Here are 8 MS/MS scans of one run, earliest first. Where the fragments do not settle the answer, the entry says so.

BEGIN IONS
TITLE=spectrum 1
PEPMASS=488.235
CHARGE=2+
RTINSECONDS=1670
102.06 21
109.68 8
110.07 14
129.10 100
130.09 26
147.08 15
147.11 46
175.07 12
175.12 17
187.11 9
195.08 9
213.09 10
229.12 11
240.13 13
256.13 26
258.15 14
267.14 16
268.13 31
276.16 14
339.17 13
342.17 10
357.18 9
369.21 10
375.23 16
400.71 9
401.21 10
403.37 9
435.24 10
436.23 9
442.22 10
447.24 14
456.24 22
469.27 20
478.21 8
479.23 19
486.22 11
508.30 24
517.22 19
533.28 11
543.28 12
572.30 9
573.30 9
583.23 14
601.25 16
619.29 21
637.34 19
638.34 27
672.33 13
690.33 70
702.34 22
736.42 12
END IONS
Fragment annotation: y1-H2O at 129.10 | y6 at 690.33 | y1 at 147.11 | b2-H2O at 268.13 | y1-NH3 at 130.09 | imm E at 102.06 | y5 at 619.29 | p-H2O++ at 479.23 | b5 at 601.25 | y3 at 375.23 | b5-H2O at 583.23 | y2 at 276.16 | a2 at 258.15 | y6-H2O at 672.33 | b3-H2O at 339.17 | b4 at 486.22 | y7-NH3++ at 401.21 | b3 at 357.18 | y7-H2O++ at 400.71
Candidates:
  [Formyl]-EKAEDVEK - high
Chemical formula: C40H66N10O18; Calculated monoisotopic mass: 974.4557 Da; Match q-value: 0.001; Order taken from the database: E1-K2

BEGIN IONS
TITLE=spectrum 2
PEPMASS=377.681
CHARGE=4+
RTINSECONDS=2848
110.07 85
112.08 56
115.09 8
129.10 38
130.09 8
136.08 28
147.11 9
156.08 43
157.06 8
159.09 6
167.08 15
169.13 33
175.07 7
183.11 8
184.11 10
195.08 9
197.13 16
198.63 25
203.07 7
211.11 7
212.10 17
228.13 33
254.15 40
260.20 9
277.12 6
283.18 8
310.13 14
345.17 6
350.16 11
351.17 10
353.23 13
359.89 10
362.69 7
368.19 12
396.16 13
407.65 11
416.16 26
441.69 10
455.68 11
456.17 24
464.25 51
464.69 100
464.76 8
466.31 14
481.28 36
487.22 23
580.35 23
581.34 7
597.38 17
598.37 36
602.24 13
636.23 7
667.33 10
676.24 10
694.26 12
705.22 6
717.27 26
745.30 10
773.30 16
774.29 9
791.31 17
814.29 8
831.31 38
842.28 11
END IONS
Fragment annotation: y7++ at 464.69 | imm H at 110.07 | b5-NH3 at 464.25 | y1 at 156.08 | int(PVG) at 254.15 | y6 at 831.31 | b5 at 481.28 | b2 at 228.13 | int(PV-CO) at 169.13 | y6++ at 416.16 | y5 at 717.27 | y7-NH3++ at 456.17 | b6 at 580.35 | y3 at 487.22 | int(NP) at 212.10 | int(PV) at 197.13 | int(PNDDHH[Carbamidomethyl]) at 773.30 | y7+++ at 310.13 | y4 at 602.24 | int(NPVG) at 368.19 | y7-H2O++ at 455.68 | y2 at 350.16 | y6-NH3++ at 407.65 | int(NP-CO) at 184.11 | y6-NH3 at 814.29 | b2-NH3 at 211.11
Candidates:
  LNPVGVPNDDHH[Carbamidomethyl]H - moderate

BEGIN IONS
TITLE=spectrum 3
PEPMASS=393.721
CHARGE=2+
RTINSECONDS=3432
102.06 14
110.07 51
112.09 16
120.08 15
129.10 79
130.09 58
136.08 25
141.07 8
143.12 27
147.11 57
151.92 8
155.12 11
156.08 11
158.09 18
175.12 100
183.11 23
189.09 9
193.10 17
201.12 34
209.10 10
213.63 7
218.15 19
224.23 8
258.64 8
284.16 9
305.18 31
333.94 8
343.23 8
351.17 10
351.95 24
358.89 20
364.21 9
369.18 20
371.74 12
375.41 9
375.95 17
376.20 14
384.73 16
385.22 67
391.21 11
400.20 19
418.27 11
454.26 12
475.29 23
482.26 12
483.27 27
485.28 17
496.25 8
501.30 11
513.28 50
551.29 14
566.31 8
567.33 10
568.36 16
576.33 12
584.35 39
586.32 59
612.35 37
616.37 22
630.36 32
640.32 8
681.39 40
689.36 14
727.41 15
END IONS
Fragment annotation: y1-H2O at 129.10 | y1-NH3 at 130.09 | y1 at 147.11 | y2-NH3 at 201.12 | y3 at 305.18 | y5 at 475.29 | a2 at 183.11 | b4 at 369.18 | y2 at 218.15 | b2-H2O at 193.10 | b6-H2O at 551.29 | b5 at 482.26 | y6 at 576.33 | y4 at 418.27 | b4-H2O at 351.17 | a3 at 284.16 | b7 at 640.32
Candidates:
  D[Dehydrated]ITGLSAK - moderate
  DIT[Dehydrated]GLSAK - very low

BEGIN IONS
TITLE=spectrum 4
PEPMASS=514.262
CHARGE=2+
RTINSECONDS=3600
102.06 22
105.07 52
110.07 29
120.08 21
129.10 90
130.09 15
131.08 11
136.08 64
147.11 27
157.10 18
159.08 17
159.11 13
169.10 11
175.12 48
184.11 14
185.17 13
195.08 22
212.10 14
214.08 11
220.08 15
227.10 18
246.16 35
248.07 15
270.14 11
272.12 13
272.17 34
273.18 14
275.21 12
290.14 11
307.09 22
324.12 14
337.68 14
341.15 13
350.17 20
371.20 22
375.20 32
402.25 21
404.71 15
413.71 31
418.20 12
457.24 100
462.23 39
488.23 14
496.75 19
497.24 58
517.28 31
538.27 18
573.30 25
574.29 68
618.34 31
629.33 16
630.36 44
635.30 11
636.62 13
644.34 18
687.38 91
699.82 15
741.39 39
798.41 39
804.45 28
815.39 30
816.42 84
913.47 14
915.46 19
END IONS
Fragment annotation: y7++ at 457.24 | y5 at 687.38 | y6 at 816.42 | y4 at 574.29 | y1 at 175.12 | y6-H2O at 798.41 | b2-NH3 at 195.08 | imm E at 102.06 | y3 at 402.25 | b3-NH3 at 324.12 | b2 at 212.10 | y7 at 913.47 | a2 at 184.11 | b3 at 341.15
Candidates:
  NPEID[Carbamidomethyl]NLR - moderate

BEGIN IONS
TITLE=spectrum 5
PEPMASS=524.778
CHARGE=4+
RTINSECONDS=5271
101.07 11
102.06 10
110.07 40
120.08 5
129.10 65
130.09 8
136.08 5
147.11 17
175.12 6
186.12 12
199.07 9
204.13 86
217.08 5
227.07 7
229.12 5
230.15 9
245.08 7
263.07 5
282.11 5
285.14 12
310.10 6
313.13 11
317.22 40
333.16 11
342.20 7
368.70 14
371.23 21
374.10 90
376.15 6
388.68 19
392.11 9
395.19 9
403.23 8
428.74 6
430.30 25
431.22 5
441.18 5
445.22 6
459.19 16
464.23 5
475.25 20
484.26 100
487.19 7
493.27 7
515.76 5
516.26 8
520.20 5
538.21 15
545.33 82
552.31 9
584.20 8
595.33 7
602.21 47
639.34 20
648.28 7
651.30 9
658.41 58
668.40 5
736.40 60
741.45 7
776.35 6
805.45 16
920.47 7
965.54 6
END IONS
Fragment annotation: y6 at 736.40 | imm H at 110.07 | y5 at 639.34 | b6++ at 388.68 | y6++ at 368.70 | a2 at 285.14 | b2 at 313.13 | imm Q at 101.07 | imm E at 102.06 | y4 at 552.31 | y10+++ at 403.23 | b5 at 648.28 | y15+++ at 595.33 | y1 at 175.12 | b7++ at 445.22 | b6 at 776.35 | y8 at 965.54 | int(PTHQ) at 464.23 | imm F at 120.08 | imm Y at 136.08
Candidates:
  [Formyl]-FHPTHQIIETKPSTLYR - low
  FHPT[Formyl]HQIIETKPSTLYR - very low

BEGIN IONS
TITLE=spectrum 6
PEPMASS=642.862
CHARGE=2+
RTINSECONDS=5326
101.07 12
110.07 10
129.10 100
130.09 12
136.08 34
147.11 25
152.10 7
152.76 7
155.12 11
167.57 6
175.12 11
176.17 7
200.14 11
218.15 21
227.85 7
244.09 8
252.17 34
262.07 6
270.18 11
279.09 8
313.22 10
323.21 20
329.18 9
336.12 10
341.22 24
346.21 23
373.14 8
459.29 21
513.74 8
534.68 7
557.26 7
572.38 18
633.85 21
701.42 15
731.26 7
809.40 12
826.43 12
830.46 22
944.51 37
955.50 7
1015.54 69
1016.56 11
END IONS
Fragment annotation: y1-H2O at 129.10 | y9 at 1015.54 | y8 at 944.51 | b2-H2O at 252.17 | y1 at 147.11 | b3 at 341.22 | y3 at 346.21 | y7 at 830.46 | y2 at 218.15 | p-H2O++ at 633.85 | y4 at 459.29 | b3-H2O at 323.21 | y5 at 572.38 | y6 at 701.42 | b7-NH3 at 809.40 | imm Q at 101.07 | b7 at 826.43 | y1-NH3 at 130.09 | y2-H2O at 200.14 | b2 at 270.18 | a3 at 313.22 | y3-NH3 at 329.18 | int(NEE) at 373.14 | int(NE) at 244.09
Candidates:
  [Formyl]-LKANEELLQAK - high
Chemical formula: C56H97N15O19; Calculated monoisotopic mass: 1283.7085 Da; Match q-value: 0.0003; Order taken from the database: L1-K2

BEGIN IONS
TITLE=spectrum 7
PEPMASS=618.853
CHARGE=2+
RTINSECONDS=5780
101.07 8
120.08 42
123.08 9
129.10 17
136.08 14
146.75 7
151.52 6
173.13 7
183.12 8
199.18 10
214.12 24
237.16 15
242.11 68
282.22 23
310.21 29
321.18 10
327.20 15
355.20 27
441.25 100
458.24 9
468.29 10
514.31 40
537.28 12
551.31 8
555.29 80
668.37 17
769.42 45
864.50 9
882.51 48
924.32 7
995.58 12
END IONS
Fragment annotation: y5 at 555.29 | b2 at 242.11 | y8 at 882.51 | y7 at 769.42 | b3 at 355.20 | a2 at 214.12 | y6 at 668.37 | y1-H2O at 129.10 | a3 at 327.20 | y9 at 995.58 | y5-H2O at 537.28 | b4 at 468.29 | y3 at 321.18 | y8-H2O at 864.50 | y4 at 458.24 | b5-H2O at 551.31
Candidates:
  [Formyl]-NVIITLPHSSK - high
Chemical formula: C55H93N15O17; Calculated monoisotopic mass: 1235.6874 Da; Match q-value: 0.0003; Order taken from the database: N1-V2, S9-K11

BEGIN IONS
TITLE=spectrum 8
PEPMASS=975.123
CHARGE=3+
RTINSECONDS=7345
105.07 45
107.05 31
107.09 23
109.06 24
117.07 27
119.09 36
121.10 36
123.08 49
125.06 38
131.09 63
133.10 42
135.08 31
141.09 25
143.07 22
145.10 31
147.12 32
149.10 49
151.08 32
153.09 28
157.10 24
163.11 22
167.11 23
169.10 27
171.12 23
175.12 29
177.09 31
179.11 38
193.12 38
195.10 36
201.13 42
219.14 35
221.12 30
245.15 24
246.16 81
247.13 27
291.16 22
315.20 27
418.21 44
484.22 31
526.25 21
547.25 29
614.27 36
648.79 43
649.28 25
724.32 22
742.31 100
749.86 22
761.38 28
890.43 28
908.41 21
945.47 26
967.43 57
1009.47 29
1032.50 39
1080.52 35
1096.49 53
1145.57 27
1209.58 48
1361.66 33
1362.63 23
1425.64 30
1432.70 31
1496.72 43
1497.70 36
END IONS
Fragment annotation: y2 at 246.16 | b9 at 1096.49 | y11 at 1209.58 | y4 at 418.21 | y14 at 1496.72 | b11-H2O++ at 648.79 | y10-CH4SO at 1032.50 | b10++ at 614.27 | y13-CH4SO at 1361.66 | y14-CH4SO at 1432.70 | y13 at 1425.64 | y1 at 175.12 | y9 at 1009.47 | y5 at 547.25 | y7 at 761.38 | b11-NH3++ at 649.28 | b13++ at 749.86 | y8 at 908.41
Candidates:
  M[Dioxidation]HQLSEPQIMSIASELSTM[Oxidation]TIEGDAR - very low
  MHQLSEPQIM[Dioxidation]SIASELSTM[Oxidation]TIEGDAR - very low

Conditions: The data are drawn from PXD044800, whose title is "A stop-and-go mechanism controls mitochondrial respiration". Sample species: Saccharomyces cerevisiae. Sample conditions: material: mitochondria. Digestion was done with trypsin. Tandem mass spectra were obtained on Orbitrap Exploris 480.